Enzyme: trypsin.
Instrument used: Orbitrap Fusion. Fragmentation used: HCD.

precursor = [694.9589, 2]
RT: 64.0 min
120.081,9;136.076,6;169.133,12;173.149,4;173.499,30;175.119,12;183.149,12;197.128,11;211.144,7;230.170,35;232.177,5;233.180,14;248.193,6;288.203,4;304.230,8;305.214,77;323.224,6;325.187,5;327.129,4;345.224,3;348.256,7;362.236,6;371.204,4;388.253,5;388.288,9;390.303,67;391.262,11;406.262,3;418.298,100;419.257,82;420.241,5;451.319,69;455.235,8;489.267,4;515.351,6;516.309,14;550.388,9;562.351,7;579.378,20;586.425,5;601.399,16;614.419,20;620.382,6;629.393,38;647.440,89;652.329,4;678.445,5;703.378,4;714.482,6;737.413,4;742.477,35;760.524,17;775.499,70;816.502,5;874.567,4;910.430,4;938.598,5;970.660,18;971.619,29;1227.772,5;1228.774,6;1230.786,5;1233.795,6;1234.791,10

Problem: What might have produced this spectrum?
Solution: [TMTpro]-IPVPVQK[TMTpro]
Probability: 99%
Other contenders: none in contention

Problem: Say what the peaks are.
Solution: [(418.298, "b1"), (305.214, "cleaved tag"), (775.499, "y4"), (451.319, "y1"), (390.303, "a1"), (971.619, "y6"), (579.378, "y2"), (614.419, "b3"), (562.351, "y2-NH3"), (515.351, "b2"), (938.598, "b6"), (325.187, "internal PVQ"), (586.425, "a3"), (678.445, "y3"), (388.253, "y4²⁺"), (874.567, "y5")]